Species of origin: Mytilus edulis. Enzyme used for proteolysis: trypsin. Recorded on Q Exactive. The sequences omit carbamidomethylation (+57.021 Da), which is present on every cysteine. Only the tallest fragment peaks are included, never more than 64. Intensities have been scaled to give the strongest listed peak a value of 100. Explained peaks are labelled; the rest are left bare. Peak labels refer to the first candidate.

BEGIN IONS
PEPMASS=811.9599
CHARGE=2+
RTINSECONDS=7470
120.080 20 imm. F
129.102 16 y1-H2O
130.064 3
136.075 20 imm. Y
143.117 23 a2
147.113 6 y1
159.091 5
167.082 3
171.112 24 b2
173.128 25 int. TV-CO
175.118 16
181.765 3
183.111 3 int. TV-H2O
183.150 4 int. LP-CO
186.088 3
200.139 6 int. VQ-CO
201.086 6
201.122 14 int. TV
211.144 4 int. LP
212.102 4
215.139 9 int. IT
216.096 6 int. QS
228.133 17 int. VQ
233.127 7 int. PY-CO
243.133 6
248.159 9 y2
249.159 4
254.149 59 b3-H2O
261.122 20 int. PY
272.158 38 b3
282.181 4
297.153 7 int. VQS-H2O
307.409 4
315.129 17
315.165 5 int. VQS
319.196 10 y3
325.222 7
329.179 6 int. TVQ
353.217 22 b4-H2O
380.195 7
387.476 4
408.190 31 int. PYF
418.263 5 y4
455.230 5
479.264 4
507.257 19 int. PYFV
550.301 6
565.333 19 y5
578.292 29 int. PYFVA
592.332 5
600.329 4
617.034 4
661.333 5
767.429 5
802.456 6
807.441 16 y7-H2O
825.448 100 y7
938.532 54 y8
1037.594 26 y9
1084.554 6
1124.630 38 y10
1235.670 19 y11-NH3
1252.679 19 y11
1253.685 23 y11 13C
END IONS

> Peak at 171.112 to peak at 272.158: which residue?
The gap equals 101.046 and corresponds to threonine (T), which has a residue mass of 101.048.

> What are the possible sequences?
1) GITVQSVLPYFVATK: 99%